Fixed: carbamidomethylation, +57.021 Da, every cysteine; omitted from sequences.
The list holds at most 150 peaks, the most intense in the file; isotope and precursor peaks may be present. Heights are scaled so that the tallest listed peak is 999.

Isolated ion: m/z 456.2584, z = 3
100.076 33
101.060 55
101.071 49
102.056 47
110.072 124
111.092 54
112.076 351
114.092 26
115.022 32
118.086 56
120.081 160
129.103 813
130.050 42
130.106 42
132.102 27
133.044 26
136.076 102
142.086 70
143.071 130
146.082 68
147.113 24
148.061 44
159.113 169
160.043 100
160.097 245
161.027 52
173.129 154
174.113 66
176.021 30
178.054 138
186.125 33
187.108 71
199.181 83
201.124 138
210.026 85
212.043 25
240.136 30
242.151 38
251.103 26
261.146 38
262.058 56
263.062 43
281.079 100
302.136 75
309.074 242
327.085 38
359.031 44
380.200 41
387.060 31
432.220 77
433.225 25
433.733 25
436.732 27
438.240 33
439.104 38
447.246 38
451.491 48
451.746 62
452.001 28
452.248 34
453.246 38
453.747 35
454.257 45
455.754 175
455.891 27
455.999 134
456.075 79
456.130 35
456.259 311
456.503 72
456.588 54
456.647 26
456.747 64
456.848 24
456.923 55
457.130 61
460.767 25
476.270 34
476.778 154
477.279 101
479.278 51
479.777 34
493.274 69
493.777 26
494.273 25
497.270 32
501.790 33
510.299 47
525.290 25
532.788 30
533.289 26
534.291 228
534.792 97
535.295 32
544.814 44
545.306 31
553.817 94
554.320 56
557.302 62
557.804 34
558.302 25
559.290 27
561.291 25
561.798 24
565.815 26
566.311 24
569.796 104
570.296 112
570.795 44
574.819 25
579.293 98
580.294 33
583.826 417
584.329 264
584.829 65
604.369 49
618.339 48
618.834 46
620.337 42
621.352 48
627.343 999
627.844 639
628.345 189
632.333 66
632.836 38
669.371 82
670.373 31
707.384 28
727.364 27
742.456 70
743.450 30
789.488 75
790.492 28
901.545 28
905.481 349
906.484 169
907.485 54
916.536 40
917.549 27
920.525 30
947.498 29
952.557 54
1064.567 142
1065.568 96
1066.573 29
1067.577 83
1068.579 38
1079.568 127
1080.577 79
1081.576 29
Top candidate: LSVDYGKKSKLE, high
Modifications: none; Chemical formula: C61H103N15O20; Mass error: +2.2 ppm; Matched intensity: 38%; Bond coverage: 9 of 11; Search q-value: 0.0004; Precursor neutral mass: 1365.753 Da
Fragment assignments:
* 627.343 = y11++
* 627.844 = y11++ isotope
* 583.826 = y10++
* 456.259 = precursor+++
* 584.329 = y10++ isotope
* 534.291 = y9++
* 628.345 = y11++ 2nd isotope
* 173.129 = a2
* 476.778 = y8++
* 201.124 = b2
* 136.076 = imm Y
* 477.279 = y8++ isotope
* 534.792 = y9++ isotope
* 553.817 = b10++
* 1067.577 = y9
* 302.136 = internal-SVD
* 789.488 = y7
* 584.829 = y10++ 2nd isotope
* 554.320 = b10++ isotope
* 952.557 = y8
* 604.369 = y5
* 618.339 = y11-H2O++
* 102.056 = imm E
* 618.834 = y11-H2O++ isotope
* 148.061 = y1
* 544.814 = b10-H2O++
* 130.050 = y1-H2O
* 261.146 = y2
* 1068.579 = y9 isotope
* 476.270 = y4
* 535.295 = y9++ 2nd isotope
* 545.306 = b10-NH3++
* 790.492 = y7 isotope
* 574.819 = y10-H2O++
* 525.290 = y9-H2O++

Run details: organism=Homo sapiens. Experimental condition: genotype: wild type. There was no protease digestion in this experiment. Measured on Orbitrap Exploris 480.